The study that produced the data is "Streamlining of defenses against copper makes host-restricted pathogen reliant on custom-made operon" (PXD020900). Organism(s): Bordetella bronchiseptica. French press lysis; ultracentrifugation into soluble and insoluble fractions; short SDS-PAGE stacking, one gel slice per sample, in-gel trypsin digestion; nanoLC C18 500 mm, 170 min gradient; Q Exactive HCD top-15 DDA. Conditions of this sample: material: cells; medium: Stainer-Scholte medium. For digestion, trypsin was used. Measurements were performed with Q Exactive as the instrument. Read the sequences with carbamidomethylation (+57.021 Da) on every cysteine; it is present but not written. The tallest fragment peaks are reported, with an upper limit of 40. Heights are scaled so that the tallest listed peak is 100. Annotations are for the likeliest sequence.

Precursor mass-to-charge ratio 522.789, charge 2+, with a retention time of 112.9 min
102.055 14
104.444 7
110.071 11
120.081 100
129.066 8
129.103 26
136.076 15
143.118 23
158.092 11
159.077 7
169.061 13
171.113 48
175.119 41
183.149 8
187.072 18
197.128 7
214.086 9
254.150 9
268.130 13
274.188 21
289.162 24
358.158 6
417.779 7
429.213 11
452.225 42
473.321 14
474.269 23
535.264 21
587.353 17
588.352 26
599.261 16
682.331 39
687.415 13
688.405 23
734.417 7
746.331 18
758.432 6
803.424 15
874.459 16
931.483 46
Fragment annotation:
175.119 y1
274.188 y2
474.269 y4
587.353 y5
688.405 y6
803.424 y7
874.459 y8
931.483 y9
171.113 b2
158.092 y1-NH3
143.118 a2
102.055 E immonium
Proposed sequence: IGADTLAEVR - high, 99%
Matched intensity: 37%; Cleavages seen: 8 of 9; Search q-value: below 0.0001; Protein: Glycine--tRNA ligase beta subunit (glyS, A0A0H3LQ89); Location: 541-550; Precursor neutral mass: 1043.563 Da
Probably mixed in: EGIFM(+15.99)YGGR (2+), giving b2 187.072, y3 289.162, y4 452.225, y5 599.261, y6 746.331